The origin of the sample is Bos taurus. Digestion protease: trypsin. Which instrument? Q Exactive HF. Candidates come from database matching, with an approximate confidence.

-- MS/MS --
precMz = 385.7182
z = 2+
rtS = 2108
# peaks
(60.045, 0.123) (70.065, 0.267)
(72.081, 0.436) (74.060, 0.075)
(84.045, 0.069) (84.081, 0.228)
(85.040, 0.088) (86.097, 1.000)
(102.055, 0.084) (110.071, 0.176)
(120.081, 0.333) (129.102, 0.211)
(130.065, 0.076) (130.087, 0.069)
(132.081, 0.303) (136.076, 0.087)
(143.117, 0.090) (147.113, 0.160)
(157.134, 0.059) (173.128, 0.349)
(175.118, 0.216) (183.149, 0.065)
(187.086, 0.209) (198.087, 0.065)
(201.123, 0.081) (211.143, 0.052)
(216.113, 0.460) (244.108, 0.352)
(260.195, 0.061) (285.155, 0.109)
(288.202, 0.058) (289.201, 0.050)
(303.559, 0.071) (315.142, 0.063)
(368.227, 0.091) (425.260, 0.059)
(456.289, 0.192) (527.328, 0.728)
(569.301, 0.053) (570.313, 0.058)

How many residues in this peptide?
Residue count: 7.

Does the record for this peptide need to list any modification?
The answer is no.

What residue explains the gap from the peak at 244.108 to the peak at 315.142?
Gap: 71.034 | Match: alanine (A) | Residue mass: 71.037

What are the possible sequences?
* GWAAPIR (90%)

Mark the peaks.
86.097 (Imm-L/I) | 527.328 (y5) | 216.113 (a2) | 244.108 (b2) | 70.065 (Imm-P) | 175.118 (y1) | 456.289 (y4) | 368.227 (y3-17) | 183.149 (internal-PI-28) | 315.142 (b3) | 288.202 (y2) | 211.143 (internal-PI)

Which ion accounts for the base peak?
Identity of m/z 86.097: Imm-L/I - the immonium ion of leucine or isoleucine.

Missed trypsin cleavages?
Missed sites: 0.